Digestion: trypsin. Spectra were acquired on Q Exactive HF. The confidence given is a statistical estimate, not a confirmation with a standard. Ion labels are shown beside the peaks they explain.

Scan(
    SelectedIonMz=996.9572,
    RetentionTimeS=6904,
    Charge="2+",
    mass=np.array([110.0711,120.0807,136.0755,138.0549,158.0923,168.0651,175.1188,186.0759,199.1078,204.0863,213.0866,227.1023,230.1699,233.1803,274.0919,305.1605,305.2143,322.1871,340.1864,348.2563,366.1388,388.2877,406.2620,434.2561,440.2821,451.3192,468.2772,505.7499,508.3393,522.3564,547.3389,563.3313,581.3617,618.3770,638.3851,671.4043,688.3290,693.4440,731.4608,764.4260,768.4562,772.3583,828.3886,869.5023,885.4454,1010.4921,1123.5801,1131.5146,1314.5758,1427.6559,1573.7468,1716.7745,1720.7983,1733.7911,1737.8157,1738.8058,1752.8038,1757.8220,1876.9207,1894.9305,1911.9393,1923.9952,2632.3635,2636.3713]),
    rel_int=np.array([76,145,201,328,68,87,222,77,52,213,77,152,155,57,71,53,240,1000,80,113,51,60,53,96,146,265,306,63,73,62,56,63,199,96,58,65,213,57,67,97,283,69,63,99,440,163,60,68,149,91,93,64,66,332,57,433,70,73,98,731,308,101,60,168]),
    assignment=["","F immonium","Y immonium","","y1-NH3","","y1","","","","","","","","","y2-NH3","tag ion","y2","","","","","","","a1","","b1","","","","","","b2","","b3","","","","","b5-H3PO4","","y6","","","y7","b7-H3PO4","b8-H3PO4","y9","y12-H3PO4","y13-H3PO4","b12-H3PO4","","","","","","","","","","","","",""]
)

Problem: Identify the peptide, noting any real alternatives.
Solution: [TMTpro]-YLGGS[Phospho]MDLSTFDFR
Confidence: secure

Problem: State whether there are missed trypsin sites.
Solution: It has none.

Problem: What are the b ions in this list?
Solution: b1, b2 and b3.

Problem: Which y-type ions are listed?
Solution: y1, y2, y6, y7 and y9.